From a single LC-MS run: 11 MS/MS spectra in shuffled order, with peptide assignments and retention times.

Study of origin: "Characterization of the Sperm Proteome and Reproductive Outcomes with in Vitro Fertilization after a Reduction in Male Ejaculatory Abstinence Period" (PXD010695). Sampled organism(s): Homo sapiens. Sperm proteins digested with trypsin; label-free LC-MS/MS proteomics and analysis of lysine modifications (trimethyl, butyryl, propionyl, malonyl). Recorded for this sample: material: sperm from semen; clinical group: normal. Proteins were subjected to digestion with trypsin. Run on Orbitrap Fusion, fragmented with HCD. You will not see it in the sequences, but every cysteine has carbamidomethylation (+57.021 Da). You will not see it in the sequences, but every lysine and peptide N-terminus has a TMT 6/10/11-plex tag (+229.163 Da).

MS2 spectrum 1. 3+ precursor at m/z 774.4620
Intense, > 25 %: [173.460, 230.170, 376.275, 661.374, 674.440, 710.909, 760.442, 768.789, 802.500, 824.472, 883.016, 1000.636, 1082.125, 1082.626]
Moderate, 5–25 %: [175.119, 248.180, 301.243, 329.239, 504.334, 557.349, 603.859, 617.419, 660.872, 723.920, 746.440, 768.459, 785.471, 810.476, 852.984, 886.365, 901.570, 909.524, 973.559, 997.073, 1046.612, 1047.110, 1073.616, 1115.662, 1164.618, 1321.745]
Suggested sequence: VLDKYEDVVQGLQK 99%
Fragment matches: {"661.374": "b7++", "760.442": "b9++", "674.440": "y4+", "230.170": "cleaved tag", "710.909": "b8++", "802.500": "y5+", "376.275": "y1+", "768.789": "precursor-NH3+++", "1000.636": "y7+", "883.016": "y11++", "824.472": "b10++", "557.349": "b3+", "504.334": "y2+", "852.984": "b11++", "901.570": "y6+", "768.459": "precursor-H2O+++", "329.239": "b1+", "603.859": "b6++", "997.073": "y13++", "909.524": "b12++", "785.471": "y5-NH3+", "1321.745": "b7+", "1115.662": "y8+", "617.419": "y3+", "973.559": "b13++", "301.243": "a1+"}
RT: 30.2 min

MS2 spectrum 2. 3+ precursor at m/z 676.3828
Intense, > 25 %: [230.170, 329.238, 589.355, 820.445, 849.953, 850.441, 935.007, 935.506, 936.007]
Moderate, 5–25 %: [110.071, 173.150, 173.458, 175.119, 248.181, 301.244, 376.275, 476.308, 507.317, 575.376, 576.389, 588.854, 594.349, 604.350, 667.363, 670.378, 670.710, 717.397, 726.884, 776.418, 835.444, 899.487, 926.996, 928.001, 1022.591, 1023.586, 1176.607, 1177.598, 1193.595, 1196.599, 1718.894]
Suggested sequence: VFVCDKPESMK 99%
Fragment matches: {"589.355": "y6++", "230.170": "cleaved tag", "850.441": "b5+", "820.445": "y5+", "329.238": "b1+", "849.953": "y10++", "604.350": "b6++", "376.275": "y1+", "476.308": "b2+", "594.349": "y3+", "301.244": "a1+", "575.376": "b3+", "726.884": "y8++", "776.418": "y9++", "717.397": "b8++", "670.710": "precursor-NH3+++", "507.317": "y2+", "670.378": "precursor-H2O+++"}
RT: 22.1 min

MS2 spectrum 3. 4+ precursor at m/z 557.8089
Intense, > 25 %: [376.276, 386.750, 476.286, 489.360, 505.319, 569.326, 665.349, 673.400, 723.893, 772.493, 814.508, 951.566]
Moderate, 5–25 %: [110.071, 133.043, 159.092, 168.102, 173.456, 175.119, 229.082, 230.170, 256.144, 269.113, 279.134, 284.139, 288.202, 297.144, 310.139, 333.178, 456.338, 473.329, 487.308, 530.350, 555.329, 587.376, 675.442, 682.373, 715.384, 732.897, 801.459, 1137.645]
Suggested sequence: LIMVQHWPETVCEK 90%
Fragment matches: {"376.276": "y1+", "665.349": "y3+", "505.319": "y2+", "476.286": "b6++", "814.508": "b5+", "569.326": "b7++", "723.893": "b10-H2O++", "951.566": "b6+", "110.071": "imm H", "587.376": "b3+", "230.170": "cleaved tag", "133.043": "imm C(cam)", "682.373": "b9++", "159.092": "imm W", "1137.645": "b7+", "333.178": "y3++", "284.139": "internal-WP", "456.338": "b2+", "732.897": "b10++", "256.144": "internal-WP-CO", "487.308": "y2-H2O+"}
RT: 27.9 min

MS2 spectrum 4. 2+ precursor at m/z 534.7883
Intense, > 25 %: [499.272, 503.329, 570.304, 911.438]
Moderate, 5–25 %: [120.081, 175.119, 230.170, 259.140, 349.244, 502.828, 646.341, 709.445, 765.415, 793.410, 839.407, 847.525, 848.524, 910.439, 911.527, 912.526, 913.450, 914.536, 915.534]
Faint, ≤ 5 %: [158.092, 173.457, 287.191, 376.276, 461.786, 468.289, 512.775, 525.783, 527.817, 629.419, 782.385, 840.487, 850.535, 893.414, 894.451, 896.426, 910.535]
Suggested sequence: GPDFFTR 99%
Fragment matches: {"499.272": "b3+", "570.304": "y4+", "646.341": "b4+", "230.170": "cleaved tag", "175.119": "y1+", "793.410": "b5+", "120.081": "imm F", "259.140": "y2-NH3+", "765.415": "a5+", "782.385": "y6+", "287.191": "b1+", "158.092": "y1-NH3+", "525.783": "precursor-H2O++", "894.451": "b6+"}
RT: 23.1 min

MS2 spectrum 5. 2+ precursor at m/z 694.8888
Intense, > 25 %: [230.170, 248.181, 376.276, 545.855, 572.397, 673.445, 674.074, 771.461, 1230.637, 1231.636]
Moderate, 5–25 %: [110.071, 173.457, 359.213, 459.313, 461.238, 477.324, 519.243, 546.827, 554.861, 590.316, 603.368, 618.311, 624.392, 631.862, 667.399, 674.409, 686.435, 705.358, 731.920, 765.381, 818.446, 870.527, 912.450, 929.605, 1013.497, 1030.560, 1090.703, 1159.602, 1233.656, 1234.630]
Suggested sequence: ECVFFTK 99%
Fragment matches: {"230.170": "cleaved tag", "376.276": "y1+", "771.461": "y4+", "618.311": "b3+", "765.381": "b4+", "359.213": "b1+", "519.243": "b2+", "1030.560": "y6+", "912.450": "b5+", "477.324": "y2+", "624.392": "y3+", "590.316": "a3+", "459.313": "y2-H2O+", "870.527": "y5+", "1013.497": "b6+"}
RT: 26.4 min

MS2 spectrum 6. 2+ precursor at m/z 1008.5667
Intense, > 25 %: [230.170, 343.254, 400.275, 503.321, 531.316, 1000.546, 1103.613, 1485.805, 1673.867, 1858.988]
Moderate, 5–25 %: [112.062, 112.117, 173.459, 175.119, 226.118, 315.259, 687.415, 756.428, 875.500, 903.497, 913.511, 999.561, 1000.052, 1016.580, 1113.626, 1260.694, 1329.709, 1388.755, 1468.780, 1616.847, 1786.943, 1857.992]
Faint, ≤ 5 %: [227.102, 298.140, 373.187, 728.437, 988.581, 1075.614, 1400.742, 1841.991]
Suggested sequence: LGMPQFLSPEAQSLLR 99%
Fragment matches: {"1485.805": "y13+", "531.316": "b3+", "400.275": "b2+", "230.170": "cleaved tag", "503.321": "a3+", "1000.546": "y9+", "1673.867": "y15+", "343.254": "b1+", "1103.613": "b8+", "913.511": "y8+", "1016.580": "b7+", "687.415": "y6+", "903.497": "b6+", "1113.626": "y10+", "756.428": "b5+", "315.259": "a1+", "1260.694": "y11+", "175.119": "y1+", "1000.052": "precursor-NH3++", "1616.847": "y14+", "875.500": "a6+", "226.118": "internal-PQ", "1329.709": "b10+", "999.561": "precursor-H2O++", "1468.780": "y13-NH3+", "1388.755": "y12+", "728.437": "a5+", "1075.614": "a8+", "373.187": "internal-PQF", "1400.742": "b11+", "1841.991": "b15+", "298.140": "internal-PEA", "988.581": "a7+", "227.102": "internal-PE"}
RT: 34.1 min

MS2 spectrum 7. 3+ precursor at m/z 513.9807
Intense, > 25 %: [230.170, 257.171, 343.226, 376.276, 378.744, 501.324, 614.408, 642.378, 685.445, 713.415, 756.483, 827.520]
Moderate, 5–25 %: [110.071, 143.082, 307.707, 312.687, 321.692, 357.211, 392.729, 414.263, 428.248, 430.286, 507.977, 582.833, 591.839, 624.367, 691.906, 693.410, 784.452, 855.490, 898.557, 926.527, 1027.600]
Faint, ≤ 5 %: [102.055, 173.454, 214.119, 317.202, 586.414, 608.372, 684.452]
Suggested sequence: SLALAAAAEHK 99%
Fragment matches: {"685.445": "b5+", "376.276": "y1+", "614.408": "b4+", "257.171": "y2++", "756.483": "b6+", "501.324": "b3+", "642.378": "y3+", "713.415": "y4+", "827.520": "b7+", "230.170": "cleaved tag", "110.071": "imm H", "784.452": "y5+", "357.211": "y4++", "1027.600": "b9+", "312.687": "y3-H2O++", "898.557": "b8+", "392.729": "y5++", "321.692": "y3++", "624.367": "y3-H2O+", "855.490": "y6+", "507.977": "precursor-H2O+++", "430.286": "b2+", "428.248": "y6++", "582.833": "b10++", "143.082": "internal-AA", "926.527": "y7+", "317.202": "b1+", "102.055": "imm E", "214.119": "internal-AAA", "586.414": "a4+"}
RT: 20.6 min

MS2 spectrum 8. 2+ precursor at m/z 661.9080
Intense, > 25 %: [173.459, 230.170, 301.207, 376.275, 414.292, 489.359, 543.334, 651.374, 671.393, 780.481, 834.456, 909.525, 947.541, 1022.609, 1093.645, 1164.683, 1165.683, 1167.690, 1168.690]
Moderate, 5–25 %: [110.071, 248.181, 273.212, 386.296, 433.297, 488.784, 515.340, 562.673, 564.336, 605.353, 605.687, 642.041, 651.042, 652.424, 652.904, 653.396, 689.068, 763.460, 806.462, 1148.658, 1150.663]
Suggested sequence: ALEQYLK 99%
Fragment matches: {"230.170": "cleaved tag", "376.275": "y1+", "301.207": "b1+", "1022.609": "y6+", "543.334": "b3+", "834.456": "b5+", "671.393": "b4+", "489.359": "y2+", "947.541": "b6+", "909.525": "y5+", "780.481": "y4+", "414.292": "b2+", "652.424": "y3+", "653.396": "precursor-NH3++", "273.212": "a1+", "652.904": "precursor-H2O++", "806.462": "a5+", "386.296": "a2+", "763.460": "y4-NH3+", "515.340": "a3+"}
RT: 26.0 min

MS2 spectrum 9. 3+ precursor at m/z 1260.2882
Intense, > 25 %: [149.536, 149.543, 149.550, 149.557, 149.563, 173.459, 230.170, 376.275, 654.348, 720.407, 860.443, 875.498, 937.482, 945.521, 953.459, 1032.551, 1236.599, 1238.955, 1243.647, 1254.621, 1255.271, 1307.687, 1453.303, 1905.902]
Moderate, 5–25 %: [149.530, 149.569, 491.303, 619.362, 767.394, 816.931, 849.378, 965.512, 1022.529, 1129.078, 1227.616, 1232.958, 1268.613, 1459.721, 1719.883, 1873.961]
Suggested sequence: CCGLETKPEVSPLNM(ox)ESEPNSPQTQDK 99%
Fragment matches: {"1243.647": "y9+", "1238.955": "precursor-CH4SO+++", "945.521": "y6+", "376.275": "y1+", "230.170": "cleaved tag", "1307.687": "b7+", "860.443": "b11++", "1236.599": "y20++", "654.348": "b7++", "720.407": "y4+", "1032.551": "y7+", "1254.621": "precursor-NH3+++", "1022.529": "b14++", "1268.613": "b18++", "816.931": "b10++", "767.394": "b9++", "965.512": "b13++", "1719.883": "b11+", "1459.721": "y11+", "849.378": "b5+", "491.303": "y2+", "619.362": "y3+"}
RT: 21.4 min

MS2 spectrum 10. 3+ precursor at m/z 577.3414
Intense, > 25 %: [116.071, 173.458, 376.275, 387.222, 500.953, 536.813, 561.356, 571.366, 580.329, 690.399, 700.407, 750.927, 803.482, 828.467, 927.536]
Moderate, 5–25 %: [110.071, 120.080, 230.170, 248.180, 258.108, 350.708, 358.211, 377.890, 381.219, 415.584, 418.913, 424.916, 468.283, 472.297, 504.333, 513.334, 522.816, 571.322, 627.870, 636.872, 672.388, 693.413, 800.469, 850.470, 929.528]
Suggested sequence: ELVEQVIEGQK 99%
Fragment matches: {"828.467": "b5+", "561.356": "y3+", "690.399": "y4+", "927.536": "b6+", "376.275": "y1+", "700.407": "b4+", "571.366": "b3+", "580.329": "y8++", "387.222": "y8+++", "803.482": "y5+", "230.170": "cleaved tag", "472.297": "b2+", "504.333": "y2+", "672.388": "y4-H2O+", "571.322": "y8-H2O++", "800.469": "a5+", "258.108": "internal-EQ"}
RT: 28.8 min

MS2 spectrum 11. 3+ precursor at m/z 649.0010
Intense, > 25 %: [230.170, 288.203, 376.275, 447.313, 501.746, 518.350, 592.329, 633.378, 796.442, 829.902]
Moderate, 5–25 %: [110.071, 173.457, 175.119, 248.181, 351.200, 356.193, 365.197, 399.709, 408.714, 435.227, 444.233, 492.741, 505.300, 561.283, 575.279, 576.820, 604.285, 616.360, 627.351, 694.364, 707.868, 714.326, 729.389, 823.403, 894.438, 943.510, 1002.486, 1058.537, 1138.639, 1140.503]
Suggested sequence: QFSHSADFYDAAK 99%
Fragment matches: {"501.746": "b7++", "633.378": "y4+", "518.350": "y3+", "796.442": "y5+", "230.170": "cleaved tag", "376.275": "y1+", "447.313": "y2+", "592.329": "b3+", "408.714": "b5++", "365.197": "b4++", "492.741": "b7-H2O++", "110.071": "imm H", "399.709": "b5-H2O++", "435.227": "b6-H2O++", "714.326": "b10++", "943.510": "y6+", "575.279": "b8++", "1058.537": "y7+", "729.389": "b4+", "1002.486": "b7+", "444.233": "b6++", "356.193": "b4-H2O++", "505.300": "b2+"}
RT: 21.0 min